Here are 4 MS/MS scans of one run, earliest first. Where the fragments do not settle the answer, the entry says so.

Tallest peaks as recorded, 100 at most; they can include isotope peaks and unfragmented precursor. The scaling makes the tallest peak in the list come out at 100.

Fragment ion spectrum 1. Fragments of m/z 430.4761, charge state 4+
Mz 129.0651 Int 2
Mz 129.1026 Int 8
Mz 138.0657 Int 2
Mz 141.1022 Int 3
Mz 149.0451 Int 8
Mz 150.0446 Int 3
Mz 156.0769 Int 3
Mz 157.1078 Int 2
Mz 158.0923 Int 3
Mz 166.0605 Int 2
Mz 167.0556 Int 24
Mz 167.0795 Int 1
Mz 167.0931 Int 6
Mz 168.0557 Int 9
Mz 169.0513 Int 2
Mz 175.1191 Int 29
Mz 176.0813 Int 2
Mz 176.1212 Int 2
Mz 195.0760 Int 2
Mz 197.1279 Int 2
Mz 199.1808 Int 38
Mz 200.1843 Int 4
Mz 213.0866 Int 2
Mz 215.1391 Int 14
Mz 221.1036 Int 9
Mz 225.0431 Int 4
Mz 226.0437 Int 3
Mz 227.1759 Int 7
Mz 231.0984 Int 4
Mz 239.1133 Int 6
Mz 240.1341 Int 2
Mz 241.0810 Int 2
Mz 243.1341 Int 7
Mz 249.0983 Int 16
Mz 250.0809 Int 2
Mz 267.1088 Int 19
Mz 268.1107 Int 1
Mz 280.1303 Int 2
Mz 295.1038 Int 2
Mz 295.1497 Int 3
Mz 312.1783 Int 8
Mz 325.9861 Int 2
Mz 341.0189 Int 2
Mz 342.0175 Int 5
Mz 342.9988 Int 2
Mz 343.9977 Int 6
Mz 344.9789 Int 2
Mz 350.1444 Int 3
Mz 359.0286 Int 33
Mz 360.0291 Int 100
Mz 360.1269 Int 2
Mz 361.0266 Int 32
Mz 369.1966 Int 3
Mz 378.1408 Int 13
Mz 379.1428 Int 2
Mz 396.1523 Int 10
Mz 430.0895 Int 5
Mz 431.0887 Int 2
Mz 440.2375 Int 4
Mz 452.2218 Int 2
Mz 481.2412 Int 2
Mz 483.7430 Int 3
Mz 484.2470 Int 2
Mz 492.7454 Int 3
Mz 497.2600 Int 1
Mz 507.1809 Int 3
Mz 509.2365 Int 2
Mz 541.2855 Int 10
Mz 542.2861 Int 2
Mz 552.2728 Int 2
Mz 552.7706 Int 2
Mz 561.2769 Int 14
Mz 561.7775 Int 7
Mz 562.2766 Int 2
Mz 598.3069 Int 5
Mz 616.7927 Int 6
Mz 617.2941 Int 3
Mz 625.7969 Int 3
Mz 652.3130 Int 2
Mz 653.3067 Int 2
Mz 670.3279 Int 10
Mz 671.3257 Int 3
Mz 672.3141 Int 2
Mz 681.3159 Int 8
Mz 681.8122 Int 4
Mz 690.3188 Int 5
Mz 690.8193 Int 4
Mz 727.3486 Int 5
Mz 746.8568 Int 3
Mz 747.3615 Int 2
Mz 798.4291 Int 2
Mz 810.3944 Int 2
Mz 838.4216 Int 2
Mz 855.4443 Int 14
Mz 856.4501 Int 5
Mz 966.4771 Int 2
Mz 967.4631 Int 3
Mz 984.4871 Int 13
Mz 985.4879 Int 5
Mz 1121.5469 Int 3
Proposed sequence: ILLEEHEK[+57.0215]ETQHR 0.65 / ILLEEHEKE[+57.0215]TQHR 0.05
These differ only in where the modification sits.
Peak identities for the first candidate: 199.1808 is a2; 175.1191 is y1; 855.4443 is y6; 561.2769 is y8^2; 378.1408 is int(EEH-H2O); 984.4871 is y7; 670.3279 is y5; 541.2855 is y4; 396.1523 is int(EEH); 312.1783 is y2; 681.3159 is y10-H2O^2; 227.1759 is b2; 561.7775 is y8^2 iso1; 616.7927 is y9-H2O^2; 690.3188 is y10^2; 985.4879 is y7 iso1; 856.4501 is y6 iso1; 440.2375 is y3; 690.8193 is y10^2 iso1; 681.8122 is y10-H2O^2 iso1; 200.1843 is a2 iso1; 746.8568 is y11^2; 483.7430 is y7-H2O^2; 617.2941 is y9-H2O^2 iso1; 492.7454 is y7^2; 295.1497 is y2-NH3; 1121.5469 is y8; 625.7969 is y9^2; 967.4631 is y7-NH3; 671.3257 is y5 iso1; 158.0923 is y1-NH3; 652.3130 is y5-H2O; 552.2728 is y8-H2O^2; 157.1078 is y1-H2O; 966.4771 is y7-H2O; 747.3615 is y11^2 iso1; 542.2861 is y4 iso1; 552.7706 is y8-H2O^2 iso1; 379.1428 is int(EEH-H2O) iso1; 509.2365 is int(LEEH); 562.2766 is y8^2 iso2; 653.3067 is y5-NH3; 838.4216 is y6-NH3; 484.2470 is y7-H2O^2 iso1; 176.1212 is y1 iso1

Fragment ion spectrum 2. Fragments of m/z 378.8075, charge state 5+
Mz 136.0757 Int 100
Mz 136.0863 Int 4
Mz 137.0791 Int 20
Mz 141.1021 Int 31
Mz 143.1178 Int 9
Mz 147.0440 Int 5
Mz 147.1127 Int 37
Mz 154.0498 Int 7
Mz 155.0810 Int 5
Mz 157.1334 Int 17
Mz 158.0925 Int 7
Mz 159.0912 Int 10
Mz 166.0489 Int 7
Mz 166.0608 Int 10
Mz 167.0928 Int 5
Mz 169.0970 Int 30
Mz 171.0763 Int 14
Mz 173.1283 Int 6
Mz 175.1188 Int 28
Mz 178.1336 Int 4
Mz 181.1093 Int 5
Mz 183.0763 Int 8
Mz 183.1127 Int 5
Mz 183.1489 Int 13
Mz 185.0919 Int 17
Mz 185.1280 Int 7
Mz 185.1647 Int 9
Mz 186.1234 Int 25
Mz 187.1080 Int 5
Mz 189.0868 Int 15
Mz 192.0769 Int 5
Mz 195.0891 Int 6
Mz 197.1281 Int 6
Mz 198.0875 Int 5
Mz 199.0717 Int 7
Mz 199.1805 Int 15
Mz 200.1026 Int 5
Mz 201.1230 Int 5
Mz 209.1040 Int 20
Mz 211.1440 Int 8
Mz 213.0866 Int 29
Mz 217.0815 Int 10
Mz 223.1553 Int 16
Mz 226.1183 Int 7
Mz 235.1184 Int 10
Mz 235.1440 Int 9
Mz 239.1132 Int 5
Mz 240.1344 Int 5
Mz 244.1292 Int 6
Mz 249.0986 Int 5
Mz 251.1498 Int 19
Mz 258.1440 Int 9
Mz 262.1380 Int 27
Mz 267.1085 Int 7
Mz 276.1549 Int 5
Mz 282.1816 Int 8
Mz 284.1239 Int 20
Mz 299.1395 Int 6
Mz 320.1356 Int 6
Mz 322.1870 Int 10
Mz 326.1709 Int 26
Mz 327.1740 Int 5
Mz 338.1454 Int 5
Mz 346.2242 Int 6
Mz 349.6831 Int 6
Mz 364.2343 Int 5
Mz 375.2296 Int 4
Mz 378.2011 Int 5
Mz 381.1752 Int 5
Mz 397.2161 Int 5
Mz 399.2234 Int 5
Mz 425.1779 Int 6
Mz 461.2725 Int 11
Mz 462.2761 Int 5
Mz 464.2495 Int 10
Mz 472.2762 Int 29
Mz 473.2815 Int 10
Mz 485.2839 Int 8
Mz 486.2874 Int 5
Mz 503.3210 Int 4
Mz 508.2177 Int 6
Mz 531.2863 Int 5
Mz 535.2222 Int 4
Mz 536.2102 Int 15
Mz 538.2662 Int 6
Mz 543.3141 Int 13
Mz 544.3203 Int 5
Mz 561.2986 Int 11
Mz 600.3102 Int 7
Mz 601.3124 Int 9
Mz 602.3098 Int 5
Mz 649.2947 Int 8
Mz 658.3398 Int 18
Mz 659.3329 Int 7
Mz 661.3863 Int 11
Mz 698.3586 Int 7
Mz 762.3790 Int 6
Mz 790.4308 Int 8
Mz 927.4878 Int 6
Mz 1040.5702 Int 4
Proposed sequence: LAQSEAHIIHESLK[+57.0215]EK 0.40
Peak identities: 147.1127 is y1; 157.1334 is a2; 461.2725 is y3; 661.3863 is y5; 464.2495 is y7^2; 258.1440 is y2-H2O; 790.4308 is y6; 185.1280 is b2; 927.4878 is y7; 276.1549 is y2; 462.2761 is y3 iso1; 1040.5702 is y8

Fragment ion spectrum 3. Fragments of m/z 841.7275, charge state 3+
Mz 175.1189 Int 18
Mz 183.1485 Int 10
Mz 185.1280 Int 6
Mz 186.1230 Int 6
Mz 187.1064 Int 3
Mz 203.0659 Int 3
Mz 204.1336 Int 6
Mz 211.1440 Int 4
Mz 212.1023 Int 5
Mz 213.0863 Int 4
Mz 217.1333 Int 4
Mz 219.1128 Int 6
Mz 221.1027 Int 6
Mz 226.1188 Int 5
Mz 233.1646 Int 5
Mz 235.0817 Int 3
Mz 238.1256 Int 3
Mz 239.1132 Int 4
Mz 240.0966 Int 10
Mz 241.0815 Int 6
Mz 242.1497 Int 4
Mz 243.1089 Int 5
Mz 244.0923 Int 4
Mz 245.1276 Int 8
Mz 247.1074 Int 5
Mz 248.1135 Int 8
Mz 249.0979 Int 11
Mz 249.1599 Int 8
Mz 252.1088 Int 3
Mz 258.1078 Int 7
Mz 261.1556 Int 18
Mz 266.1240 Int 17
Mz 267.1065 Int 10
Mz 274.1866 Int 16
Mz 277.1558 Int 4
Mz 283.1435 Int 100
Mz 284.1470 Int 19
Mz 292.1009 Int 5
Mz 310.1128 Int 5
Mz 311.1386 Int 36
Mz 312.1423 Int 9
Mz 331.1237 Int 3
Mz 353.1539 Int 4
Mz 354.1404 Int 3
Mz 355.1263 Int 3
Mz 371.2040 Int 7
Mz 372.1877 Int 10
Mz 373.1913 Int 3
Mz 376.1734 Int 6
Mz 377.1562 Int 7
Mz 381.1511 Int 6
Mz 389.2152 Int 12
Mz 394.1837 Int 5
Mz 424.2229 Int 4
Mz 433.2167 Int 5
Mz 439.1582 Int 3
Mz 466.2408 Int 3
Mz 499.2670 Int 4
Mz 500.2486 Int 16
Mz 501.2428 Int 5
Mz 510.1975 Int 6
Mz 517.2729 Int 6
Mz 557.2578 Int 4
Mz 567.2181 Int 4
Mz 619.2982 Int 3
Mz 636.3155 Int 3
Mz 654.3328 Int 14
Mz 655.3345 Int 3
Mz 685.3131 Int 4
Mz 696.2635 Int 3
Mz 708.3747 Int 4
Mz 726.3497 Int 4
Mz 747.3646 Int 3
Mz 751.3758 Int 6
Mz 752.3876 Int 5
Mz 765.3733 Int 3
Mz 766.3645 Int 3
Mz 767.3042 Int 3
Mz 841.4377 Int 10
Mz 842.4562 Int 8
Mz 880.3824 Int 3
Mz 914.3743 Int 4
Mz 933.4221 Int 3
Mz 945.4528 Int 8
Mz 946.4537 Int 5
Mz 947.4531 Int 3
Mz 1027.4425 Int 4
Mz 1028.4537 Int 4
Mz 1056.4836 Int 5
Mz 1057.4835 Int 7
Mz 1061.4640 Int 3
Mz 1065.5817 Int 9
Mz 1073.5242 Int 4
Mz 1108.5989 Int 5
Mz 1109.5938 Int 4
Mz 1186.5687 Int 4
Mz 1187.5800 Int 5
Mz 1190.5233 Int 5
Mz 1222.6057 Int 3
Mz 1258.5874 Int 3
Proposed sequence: FYLAGN[+0.9840]HEQEFLQYQHQQGGK 0.70 / FYLAGNHEQ[+0.9840]EFLQYQHQQGGK 0.20
These differ only in where the modification sits.
Peak identities for the first candidate: 283.1435 is a2; 311.1386 is b2; 284.1470 is a2 iso1; 261.1556 is y3; 500.2486 is y5-NH3; 654.3328 is y6; 389.2152 is y4; 372.1877 is y4-NH3; 312.1423 is b2 iso1; 945.4528 is y8; 371.2040 is y4-H2O; 1057.4835 is y9-NH3 iso1; 517.2729 is y5; 186.1230 is y2-H2O; 381.1511 is int(AGN[+0.9840]H); 510.1975 is int(N[+0.9840]HEQ); 204.1336 is y2; 1056.4836 is y9-NH3; 1190.5233 is b10; 946.4537 is y8 iso1; 394.1837 is int(QHQ); 310.1128 is int(GN[+0.9840]H); 243.1089 is int(QGG); 244.0923 is int(AGN[+0.9840]); 242.1497 is int(LAG); 424.2229 is b3; 1073.5242 is y9; 765.3733 is y7-NH3; 187.1064 is y2-NH3; 439.1582 is int(GN[+0.9840]HE); 655.3345 is y6 iso1; 1061.4640 is b9; 373.1913 is y4-NH3 iso1; 947.4531 is y8 iso2; 933.4221 is b8

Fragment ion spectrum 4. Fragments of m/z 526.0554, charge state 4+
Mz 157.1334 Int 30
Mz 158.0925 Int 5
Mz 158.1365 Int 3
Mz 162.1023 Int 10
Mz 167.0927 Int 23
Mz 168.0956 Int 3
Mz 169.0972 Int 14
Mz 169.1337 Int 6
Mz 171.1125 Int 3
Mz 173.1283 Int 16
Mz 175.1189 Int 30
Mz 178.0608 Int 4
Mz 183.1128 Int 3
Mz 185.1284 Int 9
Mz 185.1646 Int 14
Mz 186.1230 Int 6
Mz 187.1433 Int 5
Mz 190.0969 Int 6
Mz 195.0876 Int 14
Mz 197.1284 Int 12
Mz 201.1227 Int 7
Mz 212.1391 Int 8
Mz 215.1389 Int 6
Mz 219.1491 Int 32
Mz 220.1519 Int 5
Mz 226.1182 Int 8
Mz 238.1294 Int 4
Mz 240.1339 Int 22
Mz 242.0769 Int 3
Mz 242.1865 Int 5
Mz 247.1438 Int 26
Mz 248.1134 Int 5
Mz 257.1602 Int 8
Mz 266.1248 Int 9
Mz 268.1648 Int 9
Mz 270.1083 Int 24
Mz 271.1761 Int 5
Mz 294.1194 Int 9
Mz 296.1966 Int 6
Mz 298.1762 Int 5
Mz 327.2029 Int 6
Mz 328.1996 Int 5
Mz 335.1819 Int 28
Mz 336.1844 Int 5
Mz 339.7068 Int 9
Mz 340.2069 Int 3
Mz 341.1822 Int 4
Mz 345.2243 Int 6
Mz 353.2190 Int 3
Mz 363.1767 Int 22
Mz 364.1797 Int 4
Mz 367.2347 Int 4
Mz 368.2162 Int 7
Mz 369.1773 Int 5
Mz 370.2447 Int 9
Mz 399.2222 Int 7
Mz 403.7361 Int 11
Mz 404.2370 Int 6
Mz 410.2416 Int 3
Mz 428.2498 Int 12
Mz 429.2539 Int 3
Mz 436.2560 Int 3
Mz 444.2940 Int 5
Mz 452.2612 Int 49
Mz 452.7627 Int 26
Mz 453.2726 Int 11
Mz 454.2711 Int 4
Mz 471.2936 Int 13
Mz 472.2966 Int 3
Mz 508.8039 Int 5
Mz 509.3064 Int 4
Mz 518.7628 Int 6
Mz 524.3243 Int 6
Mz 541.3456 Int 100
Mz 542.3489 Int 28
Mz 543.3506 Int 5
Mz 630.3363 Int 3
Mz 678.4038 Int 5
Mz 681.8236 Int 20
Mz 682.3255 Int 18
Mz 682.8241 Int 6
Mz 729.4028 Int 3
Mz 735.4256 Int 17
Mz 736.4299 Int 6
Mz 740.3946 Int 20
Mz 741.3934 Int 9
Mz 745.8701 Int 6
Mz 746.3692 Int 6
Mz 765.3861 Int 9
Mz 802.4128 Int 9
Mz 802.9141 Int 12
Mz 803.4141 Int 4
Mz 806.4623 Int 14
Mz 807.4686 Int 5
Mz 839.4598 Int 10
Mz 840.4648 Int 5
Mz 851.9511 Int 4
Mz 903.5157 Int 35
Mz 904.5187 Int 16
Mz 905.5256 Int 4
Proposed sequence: [+57.0215]-AKLTPGDVFVIPAGHPVAVR 0.60 / AK[+57.0215]LTPGDVFVIPAGHPVAVR 0.10
These differ only in where the modification sits.
Peak identities for the first candidate: 541.3456 is y5; 452.2612 is y9^2; 903.5157 is y9; 219.1491 is int(VF-CO); 175.1189 is y1; 542.3489 is y5 iso1; 452.7627 is y9^2 iso1; 247.1438 is int(VF); 270.1083 is int(PGD); 167.0927 is int(GH-CO); 240.1339 is b2-NH3; 363.1767 is int(PAGH); 740.3946 is b7; 735.4256 is y7; 904.5187 is y9 iso1; 806.4623 is y8; 195.0876 is int(GH); 169.0972 is int(PA); 471.2936 is b4; 197.1284 is int(PV); 403.7361 is y8^2; 839.4598 is b8; 370.2447 is b3; 268.1648 is int(PVA); 741.3934 is b7 iso1; 266.1248 is int(AGH); 339.7068 is y6^2; 226.1182 is int(PAG); 257.1602 is b2; 368.2162 is y7^2; 345.2243 is y3; 169.1337 is int(PV-CO); 215.1389 is int(LT); 736.4299 is y7 iso1; 524.3243 is y5-NH3; 404.2370 is y8^2 iso1; 543.3506 is y5 iso2; 271.1761 is y5^2; 678.4038 is y6; 220.1519 is int(VF-CO) iso1; 187.1433 is int(LT-CO); 807.4686 is y8 iso1; 158.0925 is y1-NH3; 444.2940 is y4; 328.1996 is y3-NH3; 242.1865 is int(KL); 508.8039 is y10^2; 840.4648 is b8 iso1; 369.1773 is int(PGDV); 364.1797 is int(PAGH) iso1; 509.3064 is y10^2 iso1; 367.2347 is int(PVAV); 905.5256 is y9 iso2; 353.2190 is b3-NH3; 340.2069 is y6^2 iso1; 168.0956 is int(GH-CO) iso1; 472.2966 is b4 iso1; 171.1125 is int(VA)

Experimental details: Protein digestion was performed with trypsin. Fragmentation | HCD.